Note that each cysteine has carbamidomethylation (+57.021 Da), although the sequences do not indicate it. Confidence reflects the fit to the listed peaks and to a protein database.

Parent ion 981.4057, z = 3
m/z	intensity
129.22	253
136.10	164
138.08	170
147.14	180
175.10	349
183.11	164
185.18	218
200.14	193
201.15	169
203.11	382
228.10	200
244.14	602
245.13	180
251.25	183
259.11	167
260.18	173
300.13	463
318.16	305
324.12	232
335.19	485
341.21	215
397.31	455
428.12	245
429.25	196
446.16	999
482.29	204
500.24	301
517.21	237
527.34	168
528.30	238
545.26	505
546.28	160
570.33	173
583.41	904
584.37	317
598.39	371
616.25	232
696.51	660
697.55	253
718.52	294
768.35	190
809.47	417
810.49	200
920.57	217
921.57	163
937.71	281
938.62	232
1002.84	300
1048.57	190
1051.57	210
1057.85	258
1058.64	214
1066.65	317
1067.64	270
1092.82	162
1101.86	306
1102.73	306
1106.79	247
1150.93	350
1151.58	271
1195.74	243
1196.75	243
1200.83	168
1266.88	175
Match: DSDQVAQS[Phospho]DGEES[Phospho]PAAEEQLLGEHIK
Chance of being right: 0.99
Close rivals: none close
Molecular formula: C114H182N32O55P2
Calculated monoisotopic mass: 2941.1904 Da
Precursor mass error: +1.7 ppm
Share of listed intensity explained: 53%
Backbone bonds with an ion: 14 of 25
Source protein: Protein transport protein Sec31A (SEC31A, O94979)
Residues: 520-545
Taxon: Homo sapiens
Neutral mass: 2941.195 Da
Ions assigned:
147.14,y1
260.18,y2
397.31,y3
583.41,y5
696.51,y6
809.47,y7
937.71,y8
1066.65,y9
1195.74,y10
203.11,b2
318.16,b3
446.16,b4
545.26,b5
616.25,b6
129.22,y1-H2O
920.57,y8-NH3
1048.57,y9-H2O
185.18,b2-H2O
300.13,b3-H2O
428.12,b4-H2O
527.34,b5-H2O
175.10,a2
598.39,y10++ or b6-H2O
546.28,b5 iso1
584.37,y5 iso1
697.55,y6 iso1
810.49,y7 iso1
921.57,y8-NH3 iso1

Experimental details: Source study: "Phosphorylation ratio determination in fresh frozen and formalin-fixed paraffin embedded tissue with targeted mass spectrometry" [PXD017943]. Organism: Homo sapiens. Run on Orbitrap Fusion Lumos. Fragment m/z values are accurate only to about 0.5.